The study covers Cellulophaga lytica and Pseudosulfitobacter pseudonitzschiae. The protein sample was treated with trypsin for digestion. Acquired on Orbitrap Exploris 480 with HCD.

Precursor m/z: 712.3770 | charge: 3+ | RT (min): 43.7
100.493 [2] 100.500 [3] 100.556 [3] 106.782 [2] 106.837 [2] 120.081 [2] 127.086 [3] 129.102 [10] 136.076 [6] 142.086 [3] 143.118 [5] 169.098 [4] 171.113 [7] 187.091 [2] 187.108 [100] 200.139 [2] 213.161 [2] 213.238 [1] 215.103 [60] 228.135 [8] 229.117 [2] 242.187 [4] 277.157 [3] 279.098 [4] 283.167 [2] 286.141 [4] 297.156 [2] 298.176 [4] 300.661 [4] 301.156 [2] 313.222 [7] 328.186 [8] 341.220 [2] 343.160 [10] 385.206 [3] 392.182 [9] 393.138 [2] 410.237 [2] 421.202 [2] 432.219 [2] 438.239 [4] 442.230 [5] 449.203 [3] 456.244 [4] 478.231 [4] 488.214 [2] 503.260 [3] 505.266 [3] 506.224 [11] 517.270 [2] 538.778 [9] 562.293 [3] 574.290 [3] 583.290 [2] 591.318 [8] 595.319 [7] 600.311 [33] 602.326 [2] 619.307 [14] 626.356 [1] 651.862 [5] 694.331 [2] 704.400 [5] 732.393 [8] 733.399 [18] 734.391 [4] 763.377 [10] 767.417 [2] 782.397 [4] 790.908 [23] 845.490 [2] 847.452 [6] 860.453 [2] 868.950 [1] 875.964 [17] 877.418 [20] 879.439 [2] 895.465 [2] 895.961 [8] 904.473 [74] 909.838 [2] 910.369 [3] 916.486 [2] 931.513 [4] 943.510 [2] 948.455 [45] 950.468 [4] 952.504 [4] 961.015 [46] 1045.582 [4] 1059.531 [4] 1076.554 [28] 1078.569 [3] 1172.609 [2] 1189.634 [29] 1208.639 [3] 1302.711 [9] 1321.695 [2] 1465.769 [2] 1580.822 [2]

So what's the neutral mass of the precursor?
Computed: 2134.109 Da. Method: (m/z − 1.00728) × 3.

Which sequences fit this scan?
DVLGGIDYILKANYPARGEA - 99%

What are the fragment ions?
| m/z | ion |
|---|---|
| 432.219 | y4 |
| 503.260 | y5 +A |
| 600.311 | y6 +P |
| 300.661 | y6^2 |
| 763.377 | y7 +Y |
| 877.418 | y8 +N |
| 948.455 | y9 +A |
| 1076.554 | y10 +K |
| 538.778 | y10^2 |
| 1189.634 | y11 +L |
| 595.319 | y11^2 |
| 1302.711 | y12 +I |
| 651.862 | y12^2 |
| 1465.769 | y13 +Y |
| 733.399 | y13^2 |
| 1580.822 | y14 +D |
| 790.908 | y14^2 |
| 847.452 | y15^2 +I |
| 875.964 | y16^2 +G |
| 904.473 | y17^2 +G |
| 961.015 | y18^2 +L |
| 215.103 | b2 +DV |
| 328.186 | b3 +L |
| 385.206 | b4 +G |
| 442.230 | b5 +G |
| 583.290 | y6-NH3 |
| 1059.531 | y10-NH3 |
| 1172.609 | y11-NH3 |
| 782.397 | y14-NH3^2 |
| 895.465 | y17-H2O^2 |
| 895.961 | y17-NH3^2 |
| 952.504 | y18-NH3^2 |
| 187.108 | a2 |
| 143.118 | internal LG-CO |
| 169.098 | internal PA |
| 171.113 | internal LG |
| 200.139 | internal KA |
| 213.161 | internal VL |
| 228.135 | internal LGG |
| 229.117 | internal ID |
| 242.187 | internal LK |
| 277.157 | internal YI |
| 279.098 | internal DY |
| 286.141 | internal GID |
| 313.222 | internal LKA |
| 341.220 | internal LGGI |
| 343.160 | internal GGID |
| 392.182 | internal IDY |
| 449.203 | internal GIDY |
| 505.266 | internal IDYI |
| 136.076 | Imm-Y |

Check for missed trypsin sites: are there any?
Yes: after K11 and R17 (2 in all).

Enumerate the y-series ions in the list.
y4, y5, y6, y7, y8, y9, y10, y11, y12, y13, y14, y15, y16, y17 and y18.

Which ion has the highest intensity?
m/z 187.108 is identified as a2, representing the first 2 residues (DV), charge 1+, minus CO.